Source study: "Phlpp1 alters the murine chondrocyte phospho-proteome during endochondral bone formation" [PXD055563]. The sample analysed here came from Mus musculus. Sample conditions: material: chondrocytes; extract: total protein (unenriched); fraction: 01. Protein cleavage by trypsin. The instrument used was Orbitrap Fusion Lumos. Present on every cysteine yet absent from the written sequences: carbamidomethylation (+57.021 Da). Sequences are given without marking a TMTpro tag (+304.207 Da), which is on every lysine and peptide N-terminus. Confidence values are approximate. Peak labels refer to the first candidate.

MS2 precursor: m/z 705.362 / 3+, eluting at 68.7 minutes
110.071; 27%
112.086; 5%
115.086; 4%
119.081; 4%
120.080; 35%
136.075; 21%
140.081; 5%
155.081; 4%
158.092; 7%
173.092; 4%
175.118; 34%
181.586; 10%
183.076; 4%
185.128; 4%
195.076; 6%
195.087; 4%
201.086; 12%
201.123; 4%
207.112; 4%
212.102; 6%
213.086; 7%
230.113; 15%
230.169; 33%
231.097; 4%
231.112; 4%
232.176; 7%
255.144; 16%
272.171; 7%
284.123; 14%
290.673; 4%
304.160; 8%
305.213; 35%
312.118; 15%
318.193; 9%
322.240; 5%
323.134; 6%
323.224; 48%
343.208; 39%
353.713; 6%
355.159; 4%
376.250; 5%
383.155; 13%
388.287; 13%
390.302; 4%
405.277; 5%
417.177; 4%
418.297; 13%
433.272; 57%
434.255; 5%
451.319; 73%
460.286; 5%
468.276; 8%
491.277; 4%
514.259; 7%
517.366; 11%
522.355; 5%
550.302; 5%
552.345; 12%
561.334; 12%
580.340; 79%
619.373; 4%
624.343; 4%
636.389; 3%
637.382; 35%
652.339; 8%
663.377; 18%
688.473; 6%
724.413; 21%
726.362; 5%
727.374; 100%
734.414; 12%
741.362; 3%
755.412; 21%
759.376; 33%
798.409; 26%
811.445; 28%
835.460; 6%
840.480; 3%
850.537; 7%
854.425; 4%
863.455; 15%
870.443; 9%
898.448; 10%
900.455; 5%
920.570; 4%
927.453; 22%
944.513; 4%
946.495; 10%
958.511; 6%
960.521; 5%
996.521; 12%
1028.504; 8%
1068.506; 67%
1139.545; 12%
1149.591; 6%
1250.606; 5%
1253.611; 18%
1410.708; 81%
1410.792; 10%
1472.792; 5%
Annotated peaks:
120.080 → immonium F
305.213 → cleaved tag
405.277 → a1
433.272 → b1
451.319 → y1
552.345 → a2
580.340 → b2
619.373 → y3-H2O
637.382 → y3
663.377 → b3-CH4SO
724.413 → y4
727.374 → b3
734.414 → b4-CH4SO
798.409 → b4
811.445 → y5
863.455 → b5-CH4SO
927.453 → b5
958.511 → y6
1028.504 → b6
ID: QFM[+15.9949]AETQFSSGEK (confidence 0.99)
Mods: oxidation on M3
Molecular formula: C80[13C]14H146N18[15N]4O30S
Theoretical neutral mass: 2113.0647 Da
Matched intensity: 40%
Order not shown by the fragments: G11-E12